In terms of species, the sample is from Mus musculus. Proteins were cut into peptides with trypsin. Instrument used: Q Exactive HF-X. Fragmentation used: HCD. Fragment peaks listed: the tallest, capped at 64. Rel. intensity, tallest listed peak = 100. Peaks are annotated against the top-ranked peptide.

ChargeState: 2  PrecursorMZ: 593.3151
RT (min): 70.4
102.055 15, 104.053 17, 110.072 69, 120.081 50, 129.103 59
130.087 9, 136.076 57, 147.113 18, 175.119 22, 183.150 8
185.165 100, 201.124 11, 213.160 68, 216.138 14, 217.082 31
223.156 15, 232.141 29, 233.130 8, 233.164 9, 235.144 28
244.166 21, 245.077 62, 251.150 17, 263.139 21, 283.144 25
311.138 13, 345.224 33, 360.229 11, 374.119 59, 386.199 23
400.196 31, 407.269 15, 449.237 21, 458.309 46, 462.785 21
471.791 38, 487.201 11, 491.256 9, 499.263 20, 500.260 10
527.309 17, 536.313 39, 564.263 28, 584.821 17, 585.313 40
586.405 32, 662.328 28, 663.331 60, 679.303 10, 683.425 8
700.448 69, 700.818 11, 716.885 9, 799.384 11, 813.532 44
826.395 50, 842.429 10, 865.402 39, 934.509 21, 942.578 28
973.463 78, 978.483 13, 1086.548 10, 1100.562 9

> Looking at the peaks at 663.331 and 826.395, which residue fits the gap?
Gap: 163.064 | Match: tyrosine (Y) | Residue mass: 163.063

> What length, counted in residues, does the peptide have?
Peptide length = 11 residues.

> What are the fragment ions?
147.113 is y1 +K, 449.237 is y5, 564.263 is y6 +D, 663.331 is y7 +V, 826.395 is y8 +Y, 973.463 is y9 +F, 1086.548 is y10 +L, 213.160 is b2 +VL, 360.229 is b3 +F, 129.103 is y1-H2O, 130.087 is y1-NH3, 201.124 is y2-NH3, 185.165 is a2, 120.081 is F immonium, 136.076 is Y immonium

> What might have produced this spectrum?
VLFYVDSGSAK
Reliability: fairly confident, 90%
Runners-up: nothing close
Likely interfering peptide: NRLDYHISVQNMMR, 3+, precursor 592.96. Ions: 175.119 is y1, 499.263 is b4, 662.328 is b5, 679.303 is y5, 799.384 is b6, 865.402 is y7, 978.483 is y8